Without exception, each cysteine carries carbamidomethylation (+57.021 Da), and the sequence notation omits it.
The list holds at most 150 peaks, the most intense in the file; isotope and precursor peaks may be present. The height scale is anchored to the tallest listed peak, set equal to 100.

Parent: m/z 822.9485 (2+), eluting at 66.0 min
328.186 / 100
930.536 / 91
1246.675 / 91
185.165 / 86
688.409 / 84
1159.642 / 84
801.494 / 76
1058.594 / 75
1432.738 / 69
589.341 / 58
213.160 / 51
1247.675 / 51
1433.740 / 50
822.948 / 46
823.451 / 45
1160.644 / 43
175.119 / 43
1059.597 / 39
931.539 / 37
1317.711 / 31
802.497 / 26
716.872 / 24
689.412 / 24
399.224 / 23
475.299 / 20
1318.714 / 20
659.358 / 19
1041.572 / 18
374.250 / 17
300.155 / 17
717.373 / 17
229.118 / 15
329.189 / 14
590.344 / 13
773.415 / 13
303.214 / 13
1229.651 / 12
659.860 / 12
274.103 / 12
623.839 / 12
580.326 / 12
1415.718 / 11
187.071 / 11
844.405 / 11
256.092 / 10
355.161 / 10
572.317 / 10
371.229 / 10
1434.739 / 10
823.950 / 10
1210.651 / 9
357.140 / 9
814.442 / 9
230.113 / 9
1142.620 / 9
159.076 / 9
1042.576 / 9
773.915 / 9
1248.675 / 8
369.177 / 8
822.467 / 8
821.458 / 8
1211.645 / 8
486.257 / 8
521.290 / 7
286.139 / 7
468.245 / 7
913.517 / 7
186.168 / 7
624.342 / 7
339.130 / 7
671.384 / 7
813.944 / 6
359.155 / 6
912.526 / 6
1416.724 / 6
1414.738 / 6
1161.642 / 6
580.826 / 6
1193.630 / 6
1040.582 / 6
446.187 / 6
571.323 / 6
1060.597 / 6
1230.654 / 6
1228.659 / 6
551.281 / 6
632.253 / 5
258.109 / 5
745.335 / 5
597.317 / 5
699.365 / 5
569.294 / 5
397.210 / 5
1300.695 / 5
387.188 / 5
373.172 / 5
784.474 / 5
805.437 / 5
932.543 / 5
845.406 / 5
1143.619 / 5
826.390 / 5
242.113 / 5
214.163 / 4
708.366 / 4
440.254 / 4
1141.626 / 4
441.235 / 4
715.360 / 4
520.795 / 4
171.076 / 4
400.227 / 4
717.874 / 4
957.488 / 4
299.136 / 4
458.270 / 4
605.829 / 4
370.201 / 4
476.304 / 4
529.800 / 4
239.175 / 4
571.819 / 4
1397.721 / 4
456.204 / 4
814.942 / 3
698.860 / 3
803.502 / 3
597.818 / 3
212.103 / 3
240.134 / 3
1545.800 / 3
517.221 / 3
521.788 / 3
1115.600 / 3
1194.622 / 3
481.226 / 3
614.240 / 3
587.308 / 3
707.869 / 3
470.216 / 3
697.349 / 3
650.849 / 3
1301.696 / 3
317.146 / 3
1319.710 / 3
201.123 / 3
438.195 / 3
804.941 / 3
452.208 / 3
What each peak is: int AS = 159.076, y1 = 175.119, a2 = 185.165, a2 13C = 186.168, int DA = 187.071, int LD-CO = 201.123, int TQ-H2O = 212.103, b2 = 213.160, b2 13C = 214.163, int LD = 229.118, int TQ = 230.113, int DAS-H2O = 256.092, int QE = 258.109, int DAS = 274.103, int STQ-H2O = 299.136, int LDA = 300.155, y2 = 303.214, int STQ = 317.146, b3 = 328.186, b3 13C = 329.189, int TQE = 359.155, a4 = 371.229, y3 = 374.250, int LDAS = 387.188, b4 = 399.224, b4 13C = 400.227, int STQE = 446.187, y4-NH3 = 458.270, b5-H2O = 468.245, y4 = 475.299, y4 13C = 476.304, b5 = 486.257, y9-H2O 2+ = 520.795, y9-NH3 2+ = 521.290, y9-NH3 2+ 13C = 521.788, y9 2+ = 529.800, b6-H2O = 569.294, y5-NH3 = 572.317, y10 2+ = 580.326, y10 2+ 13C = 580.826, b6 = 587.308, y5 = 589.341, y5 13C = 590.344, y11 2+ = 623.839, y11 2+ 13C = 624.342, y12-NH3 2+ = 650.849, y12 2+ = 659.358, y12 2+ 13C = 659.860, y6-NH3 = 671.384, y6 = 688.409, y6 13C = 689.412, b7-H2O = 697.349, y13-H2O 2+ = 707.869, y13-NH3 2+ = 708.366, b7 = 715.360, y13 2+ = 716.872, y13 2+ 13C = 717.373, y13 2+ 13C2 = 717.874, y14 2+ = 773.415, y14 2+ 13C = 773.915, y7-NH3 = 784.474, y7 = 801.494, y7 13C = 802.497, y7 13C2 = 803.502, precursor-H2O 2+ = 813.944, precursor-NH3 2+ = 814.442, precursor-NH3 2+ 13C = 814.942, precursor 2+ = 822.948, precursor 2+ 13C = 823.451, precursor 2+ 13C2 = 823.950, b8-H2O = 826.390, b8 = 844.405, b8 13C = 845.406, y8-H2O = 912.526, y8-NH3 = 913.517, y8 = 930.536, y8 13C = 931.539, y8 13C2 = 932.543, b9 = 957.488, y9-H2O = 1040.582, y9-NH3 = 1041.572, y9-NH3 13C = 1042.576, y9 = 1058.594, y9 13C = 1059.597, y9 13C2 = 1060.597, y10-H2O = 1141.626, y10-NH3 = 1142.620, y10-NH3 13C = 1143.619, y10 = 1159.642, y10 13C = 1160.644, y10 13C2 = 1161.642, y11-H2O = 1228.659, y11-NH3 = 1229.651, y11-NH3 13C = 1230.654, y11 = 1246.675, y11 13C = 1247.675, y11 13C2 = 1248.675, y12-NH3 = 1300.695, y12-NH3 13C = 1301.696, y12 = 1317.711, y12 13C = 1318.714, y12 13C2 = 1319.710, y13-H2O = 1414.738, y13-NH3 = 1415.718, y13-NH3 13C = 1416.724, y13 = 1432.738, y13 13C = 1433.740, y13 13C2 = 1434.739
Leading candidate: VLDASTQEIVNTAKR, probability 99%
Molecular formula: C69H121N21O25
Theoretical neutral mass: 1643.8842 Da
Error: -1.1 ppm
Bond coverage: 14 of 14
Protein: Small ribosomal subunit protein uS10 (rpsJ, Q5LLU5)
Measured neutral mass: 1643.882 Da

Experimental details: Species listed for the study: Alteromonas macleodii and Ruegeria pomeroyi DSS-3. The sample: strain: DSS-3; material: cells; medium: glucose + acetate. The peptides result from digestion with trypsin. Which instrument? Orbitrap Fusion.